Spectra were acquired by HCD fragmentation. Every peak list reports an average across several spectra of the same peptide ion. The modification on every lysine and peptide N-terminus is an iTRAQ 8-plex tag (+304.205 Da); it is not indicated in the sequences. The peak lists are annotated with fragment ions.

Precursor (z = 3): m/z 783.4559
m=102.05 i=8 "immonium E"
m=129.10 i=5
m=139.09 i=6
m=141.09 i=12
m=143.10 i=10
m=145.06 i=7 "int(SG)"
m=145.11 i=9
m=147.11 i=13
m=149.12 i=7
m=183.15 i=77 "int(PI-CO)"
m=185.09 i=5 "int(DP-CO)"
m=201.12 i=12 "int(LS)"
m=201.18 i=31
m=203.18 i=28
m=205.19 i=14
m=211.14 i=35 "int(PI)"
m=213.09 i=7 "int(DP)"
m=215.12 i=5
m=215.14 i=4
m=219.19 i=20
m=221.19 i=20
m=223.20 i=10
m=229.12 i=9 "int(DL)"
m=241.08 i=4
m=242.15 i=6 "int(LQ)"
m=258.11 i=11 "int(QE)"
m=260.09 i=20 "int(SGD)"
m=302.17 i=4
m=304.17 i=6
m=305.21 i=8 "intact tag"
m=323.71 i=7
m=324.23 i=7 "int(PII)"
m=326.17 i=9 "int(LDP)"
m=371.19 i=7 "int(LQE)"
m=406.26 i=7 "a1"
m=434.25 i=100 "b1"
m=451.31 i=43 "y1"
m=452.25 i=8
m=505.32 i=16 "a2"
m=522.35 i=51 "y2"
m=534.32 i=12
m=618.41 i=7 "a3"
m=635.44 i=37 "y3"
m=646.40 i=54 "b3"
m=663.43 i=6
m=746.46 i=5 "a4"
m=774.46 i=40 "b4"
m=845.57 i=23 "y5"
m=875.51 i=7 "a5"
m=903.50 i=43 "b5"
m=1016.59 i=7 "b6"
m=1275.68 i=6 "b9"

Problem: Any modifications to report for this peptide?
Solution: Modifications to report: none.

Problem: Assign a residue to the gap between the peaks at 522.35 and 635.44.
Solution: The gap amounts to 113.09; the matching residue is leucine or isoleucine (L/I) at residue mass 113.08.

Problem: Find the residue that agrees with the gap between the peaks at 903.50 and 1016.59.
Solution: The distance between the peaks is 113.09, which fits the residue mass of leucine or isoleucine (L/I), 113.08.

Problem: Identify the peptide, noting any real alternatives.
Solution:
- EVLQELSGDLDPIIAK, probability 0.99

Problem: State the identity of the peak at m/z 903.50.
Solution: m/z 903.50 is due to b5, that is, the first 5 residues (EVLQE), charge 1+.

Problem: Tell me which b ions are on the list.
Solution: b1, b3, b4, b5, b6 and b9.